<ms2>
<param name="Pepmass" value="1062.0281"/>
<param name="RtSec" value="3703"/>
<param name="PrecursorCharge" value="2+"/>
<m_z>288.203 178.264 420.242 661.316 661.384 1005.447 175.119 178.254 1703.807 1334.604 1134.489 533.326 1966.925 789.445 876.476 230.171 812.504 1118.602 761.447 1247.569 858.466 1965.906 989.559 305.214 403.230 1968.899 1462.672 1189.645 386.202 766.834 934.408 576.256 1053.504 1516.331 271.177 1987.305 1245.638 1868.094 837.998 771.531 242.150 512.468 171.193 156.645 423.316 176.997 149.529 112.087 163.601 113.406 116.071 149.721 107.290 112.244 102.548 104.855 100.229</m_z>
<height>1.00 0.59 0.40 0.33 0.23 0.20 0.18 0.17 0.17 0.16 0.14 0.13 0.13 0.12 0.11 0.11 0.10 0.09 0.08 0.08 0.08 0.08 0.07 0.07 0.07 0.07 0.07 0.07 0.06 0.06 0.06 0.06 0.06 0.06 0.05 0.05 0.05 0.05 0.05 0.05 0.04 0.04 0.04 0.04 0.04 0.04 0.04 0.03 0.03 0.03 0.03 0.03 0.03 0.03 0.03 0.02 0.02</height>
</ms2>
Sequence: [TMTpro]-DLQQSIEAASDEEDLR
Posterior probability: 99%
Elemental formula: C81[13C]7H144N22[15N]2O36
Mass error: +3.1 ppm
Cleavages seen: 12 of 15
Protein match: Protein kinase C and casein kinase II substrate protein 3 (Pacsin3, Q99JB8)
Position in protein: 267-282
Organism: Mus musculus
Measured neutral mass: 2122.042 Da
Fragment matches:
y1 +R	175.119
y2 +L	288.203
y3 +D	403.230
y5 +EE	661.316
y8 +ASD	934.408
y9 +A	1005.447
y10 +E	1134.489
y11 +I	1247.569
y12 +S	1334.604
y13 +Q	1462.672
y15 +LQ	1703.807
b1 +[TMTpro]-D	420.242
b2 +L	533.326
b3 +Q	661.384
b4 +Q	789.445
b5 +S	876.476
b6 +I	989.559
b7 +E	1118.602
b8 +A	1189.645
y2-NH3	271.177
y3-NH3	386.202
b5-H2O	858.466
a4	761.447
precursor-NH3^2	1053.504
int(LQ)	242.150
immonium R-NH3	112.087
tag ion	305.214

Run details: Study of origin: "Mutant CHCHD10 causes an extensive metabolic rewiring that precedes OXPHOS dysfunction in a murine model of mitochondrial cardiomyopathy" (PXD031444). The sample under study is from Mus musculus. Protease for the digest: trypsin. MS2 spectra: HCD, acquired on Orbitrap Fusion Lumos.